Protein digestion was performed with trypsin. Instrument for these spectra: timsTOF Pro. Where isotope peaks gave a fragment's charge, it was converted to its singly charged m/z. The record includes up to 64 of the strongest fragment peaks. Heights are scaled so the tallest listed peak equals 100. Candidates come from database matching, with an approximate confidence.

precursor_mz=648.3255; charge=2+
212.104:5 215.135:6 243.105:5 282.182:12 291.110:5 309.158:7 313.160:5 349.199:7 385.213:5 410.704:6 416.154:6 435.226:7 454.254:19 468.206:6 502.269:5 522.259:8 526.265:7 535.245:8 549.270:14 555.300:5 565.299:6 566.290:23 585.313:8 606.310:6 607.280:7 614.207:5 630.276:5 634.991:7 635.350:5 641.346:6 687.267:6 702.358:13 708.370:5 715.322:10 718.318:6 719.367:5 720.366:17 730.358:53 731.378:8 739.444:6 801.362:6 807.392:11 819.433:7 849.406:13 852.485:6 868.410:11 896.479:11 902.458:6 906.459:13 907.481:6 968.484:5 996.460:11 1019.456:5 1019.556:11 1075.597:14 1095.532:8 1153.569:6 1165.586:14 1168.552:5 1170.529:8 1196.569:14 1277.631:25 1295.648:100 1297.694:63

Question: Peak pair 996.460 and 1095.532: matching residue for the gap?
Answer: The distance between the peaks is 99.072, which fits the residue mass of valine (V), 99.068.

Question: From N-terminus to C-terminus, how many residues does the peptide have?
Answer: A total of 11 residues.

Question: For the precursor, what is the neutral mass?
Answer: 1294.636 Da, i.e. (m/z − 1.00728) × 2.

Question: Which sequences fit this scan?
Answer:
#1 VTVEHPDKLEE 99%

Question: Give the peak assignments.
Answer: 282.18: b3-H2O | 566.29: b5 | 730.36: y6 | 849.41: y7-H2O | 906.46: b8 | 996.46: y8 | 1019.56: b9 | 1095.53: y9 | 1196.57: y10 | 1295.65: prec